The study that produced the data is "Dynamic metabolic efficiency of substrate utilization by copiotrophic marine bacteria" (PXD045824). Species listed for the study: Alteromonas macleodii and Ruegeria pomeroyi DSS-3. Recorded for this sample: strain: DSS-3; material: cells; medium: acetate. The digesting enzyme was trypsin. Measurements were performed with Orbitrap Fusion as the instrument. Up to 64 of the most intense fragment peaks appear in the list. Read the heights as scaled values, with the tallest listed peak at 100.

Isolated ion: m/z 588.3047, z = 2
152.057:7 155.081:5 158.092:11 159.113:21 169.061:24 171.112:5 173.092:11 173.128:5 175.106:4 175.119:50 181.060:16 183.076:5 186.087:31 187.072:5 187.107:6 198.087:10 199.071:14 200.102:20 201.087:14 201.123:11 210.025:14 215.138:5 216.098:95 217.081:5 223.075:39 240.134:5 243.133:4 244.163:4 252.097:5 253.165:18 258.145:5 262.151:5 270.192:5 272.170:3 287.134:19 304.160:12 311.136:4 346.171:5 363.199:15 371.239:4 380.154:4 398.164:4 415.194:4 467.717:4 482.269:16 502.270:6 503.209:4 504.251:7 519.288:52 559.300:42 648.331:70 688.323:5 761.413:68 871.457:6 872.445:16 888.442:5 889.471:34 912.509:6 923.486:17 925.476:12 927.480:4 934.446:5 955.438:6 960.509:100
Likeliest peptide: SQAQIEGVTSR 0.99
Chemical formula: C47H82N16O19 | Monoisotopic mass: 1174.5942 Da | Precursor mass error: +0.5 ppm | Bonds covered: 8 of 10 | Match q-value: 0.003 | Protein: Uncharacterized protein (SPO3325, Q5LN87) | Residues: 20-30 | Species: Ruegeria pomeroyi | Precursor neutral mass: 1174.595 Da | Order taken from the database: S1-Q2, G7-V8
Assigned peaks: 960.509 y9 | 216.098 b2 | 648.331 y6 | 761.413 y7 | 519.288 y5 | 175.119 y1 | 889.471 y8 | 169.061 internal-EG-H2O | 200.102 internal-QA | 287.134 b3 | 872.445 y8-NH3 | 363.199 y3 | 199.071 b2-NH3 | 201.123 internal-VT | 158.092 y1-NH3 | 198.087 b2-H2O | 871.457 y8-H2O | 173.128 internal-VT-CO | 240.134 internal-GVT-H2O | 187.072 internal-EG | 215.138 internal-IE-CO | 346.171 y3-NH3 | 258.145 internal-GVT | 262.151 y2 | 415.194 b4 | 398.164 b4-NH3 | 243.133 internal-IE